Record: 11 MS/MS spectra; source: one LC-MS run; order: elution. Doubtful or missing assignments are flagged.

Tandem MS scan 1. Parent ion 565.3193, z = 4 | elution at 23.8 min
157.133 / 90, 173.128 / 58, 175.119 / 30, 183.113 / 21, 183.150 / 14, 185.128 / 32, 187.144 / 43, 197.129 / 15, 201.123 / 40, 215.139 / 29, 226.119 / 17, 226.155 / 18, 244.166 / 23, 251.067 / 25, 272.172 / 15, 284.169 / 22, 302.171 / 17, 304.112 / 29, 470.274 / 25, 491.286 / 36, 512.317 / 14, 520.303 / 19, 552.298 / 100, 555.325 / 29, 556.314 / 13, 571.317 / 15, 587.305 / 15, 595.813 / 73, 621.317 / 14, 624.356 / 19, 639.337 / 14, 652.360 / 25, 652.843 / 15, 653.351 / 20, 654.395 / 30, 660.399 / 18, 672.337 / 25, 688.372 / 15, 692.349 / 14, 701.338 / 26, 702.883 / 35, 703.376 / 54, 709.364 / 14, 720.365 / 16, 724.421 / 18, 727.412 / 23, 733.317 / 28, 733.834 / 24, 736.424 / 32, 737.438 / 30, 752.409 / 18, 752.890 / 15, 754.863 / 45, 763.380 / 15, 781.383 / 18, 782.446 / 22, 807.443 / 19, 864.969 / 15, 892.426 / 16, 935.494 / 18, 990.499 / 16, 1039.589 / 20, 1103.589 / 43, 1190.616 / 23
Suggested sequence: ALKNAGVTVTLSPAQM[Oxidation]GNTLKK, 99%
What each peak is: 157.133 = a2+, 185.128 = b2+, 302.171 = internal TVT, 552.298 = y10++, 555.325 = b6+, 587.305 = y11-NH3++, 595.813 = y11++, 652.360 = y12++, 654.395 = b7+, 660.399 = y6+, 702.883 = y13++, 737.438 = b8-H2O+, 752.409 = y14++, 807.443 = y7+, 935.494 = y8+, 1039.589 = y10-CH4SO+, 1103.589 = y10+, 1190.616 = y11+

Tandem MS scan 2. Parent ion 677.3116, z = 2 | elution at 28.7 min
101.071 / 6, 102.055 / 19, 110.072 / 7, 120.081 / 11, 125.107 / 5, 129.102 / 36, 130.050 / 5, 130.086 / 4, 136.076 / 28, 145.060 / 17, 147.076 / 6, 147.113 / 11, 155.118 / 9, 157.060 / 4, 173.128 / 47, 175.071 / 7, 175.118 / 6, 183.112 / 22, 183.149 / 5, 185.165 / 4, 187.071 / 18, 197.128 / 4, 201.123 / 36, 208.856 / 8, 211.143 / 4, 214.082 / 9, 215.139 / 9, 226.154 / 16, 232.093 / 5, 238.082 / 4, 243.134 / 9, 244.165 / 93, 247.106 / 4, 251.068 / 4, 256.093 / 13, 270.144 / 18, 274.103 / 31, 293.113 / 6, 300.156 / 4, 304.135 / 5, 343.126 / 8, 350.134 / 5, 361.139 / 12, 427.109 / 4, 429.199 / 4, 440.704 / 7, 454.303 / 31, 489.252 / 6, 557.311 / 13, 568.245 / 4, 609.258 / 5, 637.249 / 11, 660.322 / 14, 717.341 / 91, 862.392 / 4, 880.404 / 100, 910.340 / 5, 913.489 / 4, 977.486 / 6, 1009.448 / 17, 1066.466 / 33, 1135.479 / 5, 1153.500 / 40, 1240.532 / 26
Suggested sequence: LSSGEYGCCPLPK, 90%
What each peak is: 102.055 = imm E, 129.102 = y1-H2O+, 130.086 = y1-NH3+, 136.076 = imm Y, 145.060 = internal SG, 147.076 = internal SS-CO, 147.113 = y1+, 157.060 = internal SS-H2O, 173.128 = a2+, 175.071 = internal SS, 183.112 = b2-H2O+, 183.149 = internal PL-CO, 187.071 = internal GE, 201.123 = b2+, 211.143 = internal PL, 214.082 = internal SSG-H2O, 226.154 = y2-H2O+, 232.093 = internal SSG, 244.165 = y2+, 256.093 = internal SGE-H2O, 270.144 = b3-H2O+, 274.103 = internal SGE, 293.113 = internal EY, 350.134 = internal GEY, 427.109 = internal YGCC, 440.704 = y8++, 454.303 = y4+, 557.311 = y5+, 568.245 = y11-H2O++, 660.322 = y6+, 717.341 = y7+, 880.404 = y8+, 1009.448 = y9+, 1066.466 = y10+, 1153.500 = y11+, 1240.532 = y12+

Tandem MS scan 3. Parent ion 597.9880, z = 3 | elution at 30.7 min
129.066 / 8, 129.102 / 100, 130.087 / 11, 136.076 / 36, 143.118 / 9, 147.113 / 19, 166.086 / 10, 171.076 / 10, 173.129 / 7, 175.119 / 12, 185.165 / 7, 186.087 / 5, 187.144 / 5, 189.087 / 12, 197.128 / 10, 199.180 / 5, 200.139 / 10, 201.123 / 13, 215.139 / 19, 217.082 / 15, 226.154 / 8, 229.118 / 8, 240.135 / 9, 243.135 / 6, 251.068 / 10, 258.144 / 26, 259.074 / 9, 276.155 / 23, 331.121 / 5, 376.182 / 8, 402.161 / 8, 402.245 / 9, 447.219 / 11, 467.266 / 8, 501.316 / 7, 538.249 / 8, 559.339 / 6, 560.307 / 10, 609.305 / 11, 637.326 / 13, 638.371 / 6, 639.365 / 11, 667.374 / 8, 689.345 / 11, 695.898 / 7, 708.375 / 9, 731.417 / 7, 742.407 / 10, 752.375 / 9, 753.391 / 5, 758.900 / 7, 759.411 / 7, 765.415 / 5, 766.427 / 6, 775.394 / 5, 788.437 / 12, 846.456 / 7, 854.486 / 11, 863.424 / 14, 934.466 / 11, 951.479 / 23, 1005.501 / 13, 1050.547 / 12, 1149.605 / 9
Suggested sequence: TDNALKVVGEKVFDEK, 99%
What each peak is: 129.102 = y1-H2O+, 130.087 = y1-NH3+, 147.113 = y1+, 189.087 = a2+, 217.082 = b2+, 258.144 = y2-H2O+, 276.155 = y2+, 331.121 = b3+, 402.161 = b4+, 538.249 = y4+, 637.326 = y5+, 639.365 = y11++, 695.898 = y12++, 731.417 = y13++, 742.407 = b7+, 758.900 = b14++, 765.415 = y6+, 788.437 = y14++, 951.479 = y8+, 1050.547 = y9+, 1149.605 = y10+

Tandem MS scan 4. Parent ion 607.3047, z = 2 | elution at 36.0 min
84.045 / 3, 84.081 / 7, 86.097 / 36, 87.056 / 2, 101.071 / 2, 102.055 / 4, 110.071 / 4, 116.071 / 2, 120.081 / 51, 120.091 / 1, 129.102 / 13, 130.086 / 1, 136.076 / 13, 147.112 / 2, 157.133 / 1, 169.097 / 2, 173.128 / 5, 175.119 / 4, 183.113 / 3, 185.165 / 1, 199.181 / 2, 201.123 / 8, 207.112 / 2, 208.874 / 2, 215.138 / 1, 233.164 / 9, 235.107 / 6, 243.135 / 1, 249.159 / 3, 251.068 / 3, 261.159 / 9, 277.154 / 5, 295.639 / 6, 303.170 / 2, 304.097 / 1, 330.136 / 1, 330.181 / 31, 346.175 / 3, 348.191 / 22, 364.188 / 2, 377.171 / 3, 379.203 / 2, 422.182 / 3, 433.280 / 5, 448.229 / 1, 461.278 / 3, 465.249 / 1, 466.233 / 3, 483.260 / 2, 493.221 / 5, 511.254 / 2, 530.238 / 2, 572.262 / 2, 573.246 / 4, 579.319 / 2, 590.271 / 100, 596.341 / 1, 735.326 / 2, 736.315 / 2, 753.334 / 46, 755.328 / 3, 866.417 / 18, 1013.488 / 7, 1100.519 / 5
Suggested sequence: LSFLYPASCGR, 90%
What each peak is: 86.097 = imm L/I, 120.081 = imm F, 136.076 = imm Y, 169.097 = internal PA, 173.128 = a2+, 175.119 = y1+, 183.113 = b2-H2O+, 201.123 = b2+, 207.112 = internal SF-CO, 233.164 = internal FL-CO, 235.107 = internal SF, 249.159 = internal LY-CO, 261.159 = internal FL, 277.154 = internal LY, 295.639 = y6++, 330.181 = b3-H2O+, 348.191 = b3+, 377.171 = y7++, 422.182 = y4+, 433.280 = a4+, 461.278 = b4+, 493.221 = y5+, 511.254 = internal SFLY, 572.262 = y6-H2O+, 573.246 = y6-NH3+, 590.271 = y6+, 735.326 = y7-H2O+, 753.334 = y7+, 866.417 = y8+, 1013.488 = y9+, 1100.519 = y10+

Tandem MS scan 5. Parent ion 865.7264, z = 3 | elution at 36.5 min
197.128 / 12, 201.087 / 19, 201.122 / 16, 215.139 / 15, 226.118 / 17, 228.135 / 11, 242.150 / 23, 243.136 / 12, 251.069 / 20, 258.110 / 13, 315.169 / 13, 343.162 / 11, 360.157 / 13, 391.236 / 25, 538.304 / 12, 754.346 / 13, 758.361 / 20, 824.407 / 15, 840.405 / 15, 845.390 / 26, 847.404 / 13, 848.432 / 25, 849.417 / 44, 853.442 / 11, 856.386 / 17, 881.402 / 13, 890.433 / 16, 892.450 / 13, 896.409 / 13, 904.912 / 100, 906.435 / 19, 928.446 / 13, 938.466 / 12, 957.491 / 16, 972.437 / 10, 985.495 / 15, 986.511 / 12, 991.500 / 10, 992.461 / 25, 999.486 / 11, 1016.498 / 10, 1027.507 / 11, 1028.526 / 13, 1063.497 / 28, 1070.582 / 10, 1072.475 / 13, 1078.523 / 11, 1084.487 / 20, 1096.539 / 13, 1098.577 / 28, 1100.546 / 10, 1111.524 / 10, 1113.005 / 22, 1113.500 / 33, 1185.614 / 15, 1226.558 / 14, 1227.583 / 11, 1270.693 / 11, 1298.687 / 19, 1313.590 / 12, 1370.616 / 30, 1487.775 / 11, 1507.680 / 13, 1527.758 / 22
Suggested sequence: LGAEGPFDPGFHGSYAFSGCTGPAPR, 90%
What each peak is: 226.118 = internal GPA, 242.150 = b3+, 258.110 = internal GAE, 360.157 = internal PFD, 754.346 = y15++, 758.361 = y8+, 845.390 = y9+, 856.386 = y17++, 904.912 = y18++, 992.461 = y10+, 1063.497 = y11+, 1084.487 = y21++, 1113.005 = y22++, 1113.500 = y22++ isotope, 1226.558 = y12+, 1313.590 = y13+, 1370.616 = y14+, 1507.680 = y15+

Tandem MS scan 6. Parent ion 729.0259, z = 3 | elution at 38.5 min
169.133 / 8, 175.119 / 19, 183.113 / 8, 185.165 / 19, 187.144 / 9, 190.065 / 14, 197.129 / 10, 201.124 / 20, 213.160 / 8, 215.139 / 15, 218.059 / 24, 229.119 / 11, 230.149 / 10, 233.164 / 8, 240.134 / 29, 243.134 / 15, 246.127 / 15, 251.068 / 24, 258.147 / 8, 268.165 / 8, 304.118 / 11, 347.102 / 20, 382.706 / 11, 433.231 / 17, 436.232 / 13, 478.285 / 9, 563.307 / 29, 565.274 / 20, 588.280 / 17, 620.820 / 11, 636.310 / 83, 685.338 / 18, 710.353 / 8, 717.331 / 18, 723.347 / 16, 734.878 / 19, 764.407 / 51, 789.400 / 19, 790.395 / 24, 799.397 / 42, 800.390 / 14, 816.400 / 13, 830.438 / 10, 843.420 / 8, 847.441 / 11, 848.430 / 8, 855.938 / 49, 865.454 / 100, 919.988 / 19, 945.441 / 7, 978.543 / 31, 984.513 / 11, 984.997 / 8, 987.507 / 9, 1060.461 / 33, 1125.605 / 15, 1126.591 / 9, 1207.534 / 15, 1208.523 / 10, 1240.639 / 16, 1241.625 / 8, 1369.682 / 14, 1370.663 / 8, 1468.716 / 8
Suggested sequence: NCEKIEVEDFLTKAENFR, 90%
What each peak is: 175.119 = y1+, 187.144 = internal LT-CO, 190.065 = a2+, 197.129 = internal LT-H2O, 201.124 = internal EV-CO, 215.139 = internal LT, 218.059 = b2+, 229.119 = internal EV, 230.149 = internal TK, 240.134 = internal EK-H2O, 243.134 = internal IE, 258.147 = internal EK, 347.102 = b3+, 382.706 = y6++, 433.231 = y7++, 436.232 = y3+, 563.307 = y9++, 565.274 = y4+, 588.280 = b5+, 620.820 = y10++, 636.310 = y5+, 685.338 = y11++, 717.331 = b6+, 723.347 = precursor-NH3+++, 734.878 = y12++, 764.407 = y6+, 790.395 = y13-H2O++, 799.397 = y13++, 816.400 = b7+, 847.441 = y7-H2O+, 848.430 = y7-NH3+, 855.938 = y14++, 865.454 = y7+, 919.988 = y15++, 945.441 = b8+, 978.543 = y8+, 984.513 = y16++, 1060.461 = b9+, 1125.605 = y9+, 1207.534 = b10+, 1240.639 = y10+, 1369.682 = y11+

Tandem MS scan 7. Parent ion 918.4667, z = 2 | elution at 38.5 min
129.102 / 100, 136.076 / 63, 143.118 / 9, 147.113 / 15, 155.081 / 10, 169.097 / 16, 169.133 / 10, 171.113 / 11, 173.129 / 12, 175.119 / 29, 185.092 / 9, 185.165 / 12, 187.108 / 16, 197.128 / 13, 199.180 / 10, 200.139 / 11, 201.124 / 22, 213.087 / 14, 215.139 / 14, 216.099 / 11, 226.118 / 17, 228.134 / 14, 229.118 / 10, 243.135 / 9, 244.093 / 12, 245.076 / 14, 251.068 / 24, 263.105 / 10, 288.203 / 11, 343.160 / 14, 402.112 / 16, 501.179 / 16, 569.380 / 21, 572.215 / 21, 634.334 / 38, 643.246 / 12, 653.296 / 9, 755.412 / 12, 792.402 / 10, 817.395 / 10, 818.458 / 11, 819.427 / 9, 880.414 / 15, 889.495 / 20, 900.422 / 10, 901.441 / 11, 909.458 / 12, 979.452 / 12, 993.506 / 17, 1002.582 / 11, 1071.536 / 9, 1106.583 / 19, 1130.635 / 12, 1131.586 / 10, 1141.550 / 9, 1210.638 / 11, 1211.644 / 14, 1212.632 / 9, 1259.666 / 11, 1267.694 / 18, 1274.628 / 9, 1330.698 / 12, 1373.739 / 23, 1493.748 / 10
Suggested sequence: QDVYAEQLAAIPQFSR, 98%
What each peak is: 136.076 = imm Y, 175.119 = y1+, 216.099 = a2+, 244.093 = b2+, 343.160 = b3+, 634.334 = y5+, 818.458 = y7+, 889.495 = y8+, 909.458 = precursor-H2O++, 1002.582 = y9+, 1130.635 = y10+, 1259.666 = y11+, 1330.698 = y12+, 1493.748 = y13+

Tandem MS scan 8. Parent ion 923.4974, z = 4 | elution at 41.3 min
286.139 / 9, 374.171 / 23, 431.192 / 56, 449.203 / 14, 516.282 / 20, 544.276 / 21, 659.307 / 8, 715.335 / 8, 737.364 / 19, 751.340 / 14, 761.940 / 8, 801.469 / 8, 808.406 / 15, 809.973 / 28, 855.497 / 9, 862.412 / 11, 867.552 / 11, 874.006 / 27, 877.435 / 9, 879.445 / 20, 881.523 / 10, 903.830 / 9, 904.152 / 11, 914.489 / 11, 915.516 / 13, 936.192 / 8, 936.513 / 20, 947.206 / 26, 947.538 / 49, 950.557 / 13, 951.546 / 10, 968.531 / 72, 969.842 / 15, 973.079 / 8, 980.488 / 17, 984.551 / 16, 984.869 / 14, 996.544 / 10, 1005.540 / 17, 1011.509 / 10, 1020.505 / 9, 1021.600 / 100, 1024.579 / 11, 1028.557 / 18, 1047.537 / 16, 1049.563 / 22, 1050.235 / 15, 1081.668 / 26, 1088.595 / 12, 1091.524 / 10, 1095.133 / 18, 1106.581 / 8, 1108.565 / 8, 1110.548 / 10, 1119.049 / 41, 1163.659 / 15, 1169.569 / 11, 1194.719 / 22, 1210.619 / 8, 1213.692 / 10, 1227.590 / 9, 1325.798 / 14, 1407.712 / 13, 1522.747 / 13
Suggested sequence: QVYGIDQPPHMVHFPVVGAPILTQTPVVNQRPR, 60%
What each peak is: 286.139 = internal GID, 374.171 = b3-NH3+, 431.192 = b4-NH3+, 449.203 = internal YGID, 544.276 = b5-NH3+, 659.307 = b6-NH3+, 801.469 = y14-NH3++, 809.973 = y14++, 874.006 = y16++, 973.079 = y18++, 980.488 = b9-H2O+, 1021.600 = y19++, 1095.133 = y20++, 1163.659 = y21++

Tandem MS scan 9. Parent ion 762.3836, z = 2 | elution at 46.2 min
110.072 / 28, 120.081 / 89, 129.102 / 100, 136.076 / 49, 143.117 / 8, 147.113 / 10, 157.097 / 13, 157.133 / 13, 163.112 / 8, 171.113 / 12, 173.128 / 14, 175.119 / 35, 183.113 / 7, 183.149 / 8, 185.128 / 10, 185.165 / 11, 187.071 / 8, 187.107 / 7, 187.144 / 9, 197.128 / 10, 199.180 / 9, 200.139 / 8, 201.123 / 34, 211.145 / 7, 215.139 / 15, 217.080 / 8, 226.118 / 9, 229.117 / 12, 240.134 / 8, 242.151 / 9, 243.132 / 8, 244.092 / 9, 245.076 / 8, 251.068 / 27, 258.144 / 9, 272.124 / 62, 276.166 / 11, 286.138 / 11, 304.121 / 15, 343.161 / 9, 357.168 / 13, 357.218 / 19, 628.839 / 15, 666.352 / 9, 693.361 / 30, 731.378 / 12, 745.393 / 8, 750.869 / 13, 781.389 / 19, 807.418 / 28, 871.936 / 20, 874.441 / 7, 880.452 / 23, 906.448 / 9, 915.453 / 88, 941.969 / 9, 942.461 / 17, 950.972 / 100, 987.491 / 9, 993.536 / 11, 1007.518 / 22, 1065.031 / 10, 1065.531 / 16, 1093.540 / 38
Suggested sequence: ACLNELVDYIASGR, 75%
What each peak is: 136.076 = imm Y, 175.119 = y1+, 666.352 = y6+, 781.389 = y7+, 880.452 = y8+, 993.536 = y9+

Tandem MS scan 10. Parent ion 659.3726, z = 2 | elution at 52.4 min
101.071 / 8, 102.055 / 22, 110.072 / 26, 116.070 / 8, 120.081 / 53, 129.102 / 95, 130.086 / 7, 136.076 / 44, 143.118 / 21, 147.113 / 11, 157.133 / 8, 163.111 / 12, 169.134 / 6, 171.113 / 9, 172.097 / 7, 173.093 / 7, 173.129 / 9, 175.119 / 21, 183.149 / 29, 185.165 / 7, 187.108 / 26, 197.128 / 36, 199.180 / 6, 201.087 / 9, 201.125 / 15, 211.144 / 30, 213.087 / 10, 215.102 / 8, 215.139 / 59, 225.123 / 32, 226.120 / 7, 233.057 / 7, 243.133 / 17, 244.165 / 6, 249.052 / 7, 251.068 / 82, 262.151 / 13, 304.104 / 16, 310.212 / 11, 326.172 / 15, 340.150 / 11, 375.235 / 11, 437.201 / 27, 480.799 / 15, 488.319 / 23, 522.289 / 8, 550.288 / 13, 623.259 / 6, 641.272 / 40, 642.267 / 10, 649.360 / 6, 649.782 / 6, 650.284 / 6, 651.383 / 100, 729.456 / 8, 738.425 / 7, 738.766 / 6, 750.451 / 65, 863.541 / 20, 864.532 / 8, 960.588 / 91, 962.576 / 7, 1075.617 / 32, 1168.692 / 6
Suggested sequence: ELDPLVYLLSR, 99%
What each peak is: 102.055 = a1+, 136.076 = imm Y, 173.129 = internal LS-CO, 175.119 = y1+, 183.149 = internal PL-CO, 201.125 = internal LS, 211.144 = internal PL, 213.087 = internal DP, 215.139 = a2+, 225.123 = b2-H2O+, 243.133 = b2+, 262.151 = y2+, 310.212 = internal PLV, 326.172 = internal LDP, 340.150 = b3-H2O+, 375.235 = y3+, 437.201 = b4-H2O+, 480.799 = y8++, 488.319 = y4+, 550.288 = b5-H2O+, 649.360 = b6-H2O+, 651.383 = y5+, 750.451 = y6+, 863.541 = y7+, 960.588 = y8+, 1075.617 = y9+

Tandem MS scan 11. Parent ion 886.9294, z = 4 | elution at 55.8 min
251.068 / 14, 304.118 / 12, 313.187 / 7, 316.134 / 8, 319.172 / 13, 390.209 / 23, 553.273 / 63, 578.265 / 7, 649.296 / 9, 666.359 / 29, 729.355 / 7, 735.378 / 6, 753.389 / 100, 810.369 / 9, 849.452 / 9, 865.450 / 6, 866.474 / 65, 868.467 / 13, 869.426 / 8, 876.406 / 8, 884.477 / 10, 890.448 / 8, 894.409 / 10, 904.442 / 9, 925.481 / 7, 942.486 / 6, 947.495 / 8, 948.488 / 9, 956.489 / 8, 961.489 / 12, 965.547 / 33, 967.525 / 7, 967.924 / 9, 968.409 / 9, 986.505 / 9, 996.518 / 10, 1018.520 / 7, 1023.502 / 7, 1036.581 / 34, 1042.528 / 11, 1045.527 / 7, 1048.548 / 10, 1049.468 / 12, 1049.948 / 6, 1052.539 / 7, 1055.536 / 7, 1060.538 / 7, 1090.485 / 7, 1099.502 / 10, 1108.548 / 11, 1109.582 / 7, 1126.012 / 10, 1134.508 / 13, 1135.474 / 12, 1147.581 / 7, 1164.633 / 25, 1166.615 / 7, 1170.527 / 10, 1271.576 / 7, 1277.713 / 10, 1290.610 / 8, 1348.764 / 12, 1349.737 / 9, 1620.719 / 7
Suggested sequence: EKM[+15.9949]TQIM[+15.9949]FETFNCPAMYVAIQAVLSLYASGR, 90%
What each peak is: 313.187 = internal AIQ, 319.172 = y3+, 390.209 = y4+, 553.273 = y5+, 666.359 = y6+, 729.355 = b6-H2O+, 735.378 = y7-H2O+, 753.389 = y7+, 849.452 = y8-NH3+, 866.474 = y8+, 876.406 = b7-H2O+, 894.409 = b7+, 965.547 = y9+, 967.924 = b16++, 1036.581 = y10+, 1055.536 = y20-NH3++, 1090.485 = b18-NH3++, 1134.508 = b19++, 1164.633 = y11+, 1170.527 = b9+, 1271.576 = b10+, 1277.713 = y12+, 1290.610 = b22++, 1348.764 = y13+

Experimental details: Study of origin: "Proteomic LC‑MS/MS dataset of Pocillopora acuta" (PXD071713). The sample analysed here came from Pocillopora acuta. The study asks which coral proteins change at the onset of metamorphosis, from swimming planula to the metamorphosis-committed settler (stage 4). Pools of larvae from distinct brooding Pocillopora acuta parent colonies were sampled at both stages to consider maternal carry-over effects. Recorded for this sample: material: whole larvae (pool of 10); time: planula larva. Protease for the digest: trypsin. Which instrument and fragmentation? Q Exactive HF and HCD.